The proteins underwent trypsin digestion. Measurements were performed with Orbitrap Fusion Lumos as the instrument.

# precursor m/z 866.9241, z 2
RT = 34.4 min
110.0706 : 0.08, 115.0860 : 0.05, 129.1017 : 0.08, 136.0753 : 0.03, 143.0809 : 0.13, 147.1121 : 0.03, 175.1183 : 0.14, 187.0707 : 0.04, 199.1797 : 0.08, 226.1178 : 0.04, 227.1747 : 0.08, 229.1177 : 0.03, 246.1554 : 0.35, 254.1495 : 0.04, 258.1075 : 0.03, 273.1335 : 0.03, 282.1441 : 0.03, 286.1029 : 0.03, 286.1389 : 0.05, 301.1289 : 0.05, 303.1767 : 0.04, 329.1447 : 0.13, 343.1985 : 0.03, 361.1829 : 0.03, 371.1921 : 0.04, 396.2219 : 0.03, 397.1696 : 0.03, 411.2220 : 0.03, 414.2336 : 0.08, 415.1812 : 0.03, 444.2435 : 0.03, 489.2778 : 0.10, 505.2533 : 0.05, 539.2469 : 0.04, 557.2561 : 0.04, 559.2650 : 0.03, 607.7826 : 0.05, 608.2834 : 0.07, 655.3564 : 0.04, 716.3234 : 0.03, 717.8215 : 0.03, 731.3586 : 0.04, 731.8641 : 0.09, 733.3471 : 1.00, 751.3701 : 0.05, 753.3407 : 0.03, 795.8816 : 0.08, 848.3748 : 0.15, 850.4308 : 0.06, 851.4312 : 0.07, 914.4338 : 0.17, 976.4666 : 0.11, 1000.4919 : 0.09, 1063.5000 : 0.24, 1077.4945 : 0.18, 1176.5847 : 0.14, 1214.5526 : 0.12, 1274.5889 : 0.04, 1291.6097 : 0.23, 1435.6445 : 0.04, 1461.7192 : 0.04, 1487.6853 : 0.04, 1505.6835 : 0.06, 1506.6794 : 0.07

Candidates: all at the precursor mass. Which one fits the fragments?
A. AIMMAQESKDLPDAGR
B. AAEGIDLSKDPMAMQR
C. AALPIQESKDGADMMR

B
The b and y ions that match come to 2 for A, 16 for B and 3 for C.

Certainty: very strong
Ions assigned: a2 = 115.0860, b2 = 143.0809, y1 = 175.1183, int EG = 187.0707, int ID = 229.1177, int AEG = 258.1075, int GID = 286.1389, y2 = 303.1767, b4 = 329.1447, int AEGI = 371.1921, int EGID = 415.1812, int DLSK = 444.2435, y4 = 505.2533, b6-H2O = 539.2469, b6 = 557.2561, y6-NH3 = 716.3234, y13++ = 731.3586, y6 = 733.3471, y14++ = 795.8816, y7 = 848.3748, y8 = 976.4666, b10 = 1000.4919, y9 = 1063.5000, y10 = 1176.5847, y11-NH3 = 1274.5889, y11 = 1291.6097, y13 = 1461.7192
Further peaks fit a co-eluting peptide: LLAGYHYYFDKDAR (2+, m/z 866.43): b2 = 227.1747, y2 = 246.1554, y3 = 361.1829, y4 = 489.2778, b6 = 655.3564, y6 = 751.3701, y7 = 914.4338, y8 = 1077.4945, y9 = 1214.5526, y12 = 1505.6835